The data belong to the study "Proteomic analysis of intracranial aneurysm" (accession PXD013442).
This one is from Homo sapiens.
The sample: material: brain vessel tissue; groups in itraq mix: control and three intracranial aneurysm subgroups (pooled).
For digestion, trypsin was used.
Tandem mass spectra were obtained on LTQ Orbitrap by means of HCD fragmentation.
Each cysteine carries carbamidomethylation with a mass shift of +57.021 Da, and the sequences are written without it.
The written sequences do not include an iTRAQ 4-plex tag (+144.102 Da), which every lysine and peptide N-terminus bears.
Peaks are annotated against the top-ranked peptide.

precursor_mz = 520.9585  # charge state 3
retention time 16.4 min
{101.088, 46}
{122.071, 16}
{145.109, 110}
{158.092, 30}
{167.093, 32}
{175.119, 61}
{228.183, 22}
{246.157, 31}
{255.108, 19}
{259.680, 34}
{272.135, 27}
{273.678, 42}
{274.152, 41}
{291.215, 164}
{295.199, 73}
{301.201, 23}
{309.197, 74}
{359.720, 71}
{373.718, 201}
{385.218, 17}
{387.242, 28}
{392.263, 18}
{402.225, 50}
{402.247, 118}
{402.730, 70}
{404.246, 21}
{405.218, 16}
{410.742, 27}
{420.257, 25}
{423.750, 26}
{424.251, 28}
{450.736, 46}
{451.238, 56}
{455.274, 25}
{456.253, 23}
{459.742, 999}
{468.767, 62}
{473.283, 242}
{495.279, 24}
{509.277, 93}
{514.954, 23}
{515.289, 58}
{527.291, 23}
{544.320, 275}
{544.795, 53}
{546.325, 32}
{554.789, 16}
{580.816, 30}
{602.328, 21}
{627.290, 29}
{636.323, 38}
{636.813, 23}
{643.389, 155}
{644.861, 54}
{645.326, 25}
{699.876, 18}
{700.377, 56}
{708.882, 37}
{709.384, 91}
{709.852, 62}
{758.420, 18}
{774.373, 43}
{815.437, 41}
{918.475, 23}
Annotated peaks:
  175.119 y1 +R
  402.247 y3 +LN
  473.283 y4 +A
  544.320 y5 +A
  643.389 y6 +V
  758.420 y7 +D
  815.437 y8 +G
  274.152 b1 +E
  273.678 b2++ +K
  309.197 b3++ +A
  373.718 b4++ +E
  402.225 b5++ +G
  918.475 b6 +D
  459.742 b6++
  509.277 b7++ +V
  544.795 b8++ +A
  158.092 y1-NH3
  272.135 y2-NH3
  385.218 y3-NH3
  455.274 y4-H2O
  456.253 y4-NH3
  527.291 y5-NH3
  450.736 b6-H2O++
  246.157 a1
  514.954 prec-H2O+++
  145.109 cleaved tag
Call: EKAEGDVAALNR
Confidence: confident
Mods: only the fixed ones; Molecular formula: C60[13C]6H113N19[15N]2O22; Monoisotopic mass: 1559.8511 Da; Mass error: +1.6 ppm; Explained intensity: 65%; Backbone bonds with an ion: 10 of 11; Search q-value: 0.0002; Protein match: Tropomyosin alpha-4 chain (TPM4, P67936); Protein's organism: Homo sapiens; Observed mass: 1559.854 Da; Residues the ladder does not order: L10-N11